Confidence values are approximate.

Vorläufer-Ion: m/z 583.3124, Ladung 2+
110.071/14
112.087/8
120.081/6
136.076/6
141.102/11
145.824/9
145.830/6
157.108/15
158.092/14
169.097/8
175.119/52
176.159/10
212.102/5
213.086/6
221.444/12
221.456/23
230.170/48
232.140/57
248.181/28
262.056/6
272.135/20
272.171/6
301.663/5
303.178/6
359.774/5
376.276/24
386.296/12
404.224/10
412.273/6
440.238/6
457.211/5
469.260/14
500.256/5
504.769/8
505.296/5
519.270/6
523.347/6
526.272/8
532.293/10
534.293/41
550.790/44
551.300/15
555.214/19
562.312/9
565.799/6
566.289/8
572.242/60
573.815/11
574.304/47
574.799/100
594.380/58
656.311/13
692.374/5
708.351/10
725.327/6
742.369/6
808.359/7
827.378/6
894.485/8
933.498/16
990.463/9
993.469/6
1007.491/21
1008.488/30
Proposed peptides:
* RDANDAFK[TMT6plex], probability 98%
Modified residues: a TMT 6/10/11-plex tag on K8 | Formula: C47[13C]4H81N14[15N]O16 | Share of listed intensity explained: 38% | Backbone bonds with an ion: 5 of 7 | Protein match: Ribosome-recycling factor (frr, A0A6P1ZM55) | Order not shown by the fragments: R1-D2, A3-N4
Peak labels: 574.799 precursor-17^2, 572.242 b5, 594.380 y3, 230.170 intact tag, 574.304 precursor-18^2, 376.276 y1, 272.135 b2, 555.214 b5-17, 112.087 R-17 immonium, 894.485 y6, 523.347 y2, 120.081 F immonium, 457.211 b4

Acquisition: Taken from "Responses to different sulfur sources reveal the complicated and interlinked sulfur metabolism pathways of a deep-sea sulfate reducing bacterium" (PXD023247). The sample comes from Oceanidesulfovibrio marinus. Sample details: run type: fraction series; strain: CS1; material: cells. Digestion of the proteins employed trypsin. Instrument used: Q Exactive Plus. Fragmentation used: HCD.